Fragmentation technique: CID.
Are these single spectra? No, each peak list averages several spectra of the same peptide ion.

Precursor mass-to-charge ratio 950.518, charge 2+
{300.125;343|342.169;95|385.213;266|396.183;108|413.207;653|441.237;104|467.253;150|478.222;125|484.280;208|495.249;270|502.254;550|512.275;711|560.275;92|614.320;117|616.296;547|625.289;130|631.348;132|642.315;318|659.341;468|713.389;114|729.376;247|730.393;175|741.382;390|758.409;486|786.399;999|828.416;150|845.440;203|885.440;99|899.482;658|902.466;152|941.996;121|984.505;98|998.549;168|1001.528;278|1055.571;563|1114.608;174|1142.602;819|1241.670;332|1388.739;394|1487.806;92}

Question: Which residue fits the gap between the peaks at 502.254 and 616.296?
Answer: It works out to 114.042, which fits asparagine (N) (residue mass 114.043).

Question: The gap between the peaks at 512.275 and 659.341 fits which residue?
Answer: Taking the difference yields 147.066, in agreement with phenylalanine (F), residue mass 147.068.

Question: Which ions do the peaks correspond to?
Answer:
| m/z | ion |
|---|---|
| 502.254 | y4+ |
| 616.296 | y5+ +N |
| 729.376 | y6+ +L |
| 786.399 | y7+ +G |
| 899.482 | y8+ +L |
| 998.549 | y9+ +V |
| 1055.571 | y10+ +G |
| 1142.602 | y11+ +S |
| 1241.670 | y12+ +V |
| 1388.739 | y13+ +F |
| 1487.806 | y14+ +V |
| 300.125 | b3+ +ANN |
| 413.207 | b4+ +L |
| 512.275 | b5+ +V |
| 659.341 | b6+ +F |
| 758.409 | b7+ +V |
| 845.440 | b8+ +S |
| 902.466 | b9+ +G |
| 1001.528 | b10+ +V |
| 1114.608 | b11+ +L |
| 396.183 | b4-NH3+ |
| 495.249 | b5-NH3+ |
| 642.315 | b6-NH3+ |
| 741.382 | b7-NH3+ |
| 828.416 | b8-NH3+ |
| 885.440 | b9-NH3+ |
| 984.505 | b10-NH3+ |
| 385.213 | a4+ |
| 484.280 | a5+ |
| 631.348 | a6+ |
| 941.996 | parent-NH3++ |
| 342.169 | internal NNL |
| 441.237 | internal NNLV |

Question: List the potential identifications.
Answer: ANNLVFVSGVLGLNPETR
Chance of being right: 98%
Alternative assignments: none

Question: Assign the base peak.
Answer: The signal at m/z 786.399 corresponds to y7+, namely the last 7 residues (GLNPETR), charge 1+.